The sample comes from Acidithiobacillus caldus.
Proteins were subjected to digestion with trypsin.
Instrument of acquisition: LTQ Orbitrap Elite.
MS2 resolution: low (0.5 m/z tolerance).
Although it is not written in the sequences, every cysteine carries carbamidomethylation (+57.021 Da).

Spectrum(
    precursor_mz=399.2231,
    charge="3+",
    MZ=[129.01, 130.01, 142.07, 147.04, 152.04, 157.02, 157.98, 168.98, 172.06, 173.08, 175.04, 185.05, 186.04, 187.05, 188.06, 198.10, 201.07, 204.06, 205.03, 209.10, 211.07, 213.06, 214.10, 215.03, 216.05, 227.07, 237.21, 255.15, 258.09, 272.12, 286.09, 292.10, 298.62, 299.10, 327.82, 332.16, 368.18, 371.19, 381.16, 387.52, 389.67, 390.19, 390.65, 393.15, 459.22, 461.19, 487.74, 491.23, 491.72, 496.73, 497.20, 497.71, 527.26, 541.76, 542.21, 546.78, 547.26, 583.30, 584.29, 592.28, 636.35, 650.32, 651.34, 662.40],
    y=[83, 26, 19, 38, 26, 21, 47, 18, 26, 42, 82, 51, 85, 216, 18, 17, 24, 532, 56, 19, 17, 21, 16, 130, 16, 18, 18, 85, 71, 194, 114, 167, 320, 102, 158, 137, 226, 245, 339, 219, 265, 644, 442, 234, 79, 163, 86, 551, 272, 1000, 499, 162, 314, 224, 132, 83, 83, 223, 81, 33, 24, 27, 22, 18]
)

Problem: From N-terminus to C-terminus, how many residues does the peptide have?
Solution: Residues: 12.

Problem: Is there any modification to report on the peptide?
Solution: No modification to report.

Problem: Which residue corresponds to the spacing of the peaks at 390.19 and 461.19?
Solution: The distance between the peaks is 71.00, which fits the residue mass of alanine (A), 71.04.

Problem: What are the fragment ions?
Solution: 129.01 is y1-H2O | 147.04 is y1 | 186.04 is y2-H2O | 187.05 is a2 or y2-NH3 | 204.06 is y2 | 215.03 is b2 | 368.18 is b7²⁺ | 390.19 is y4 | 461.19 is y5 | 491.23 is y10²⁺ | 496.73 is b10²⁺ | 541.76 is y11²⁺ | 547.26 is b5-H2O | 636.35 is b6

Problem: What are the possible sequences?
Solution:
1) LTHRGAVAADGK - 0.99

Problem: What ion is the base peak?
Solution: Ion: b10²⁺. m/z: 496.73. Corresponds to the first 10 residues (LTHRGAVAAD), charge 2+.

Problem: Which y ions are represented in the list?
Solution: y1, y2, y4, y5, y10 and y11.

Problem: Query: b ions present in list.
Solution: b2, b6, b7 and b10.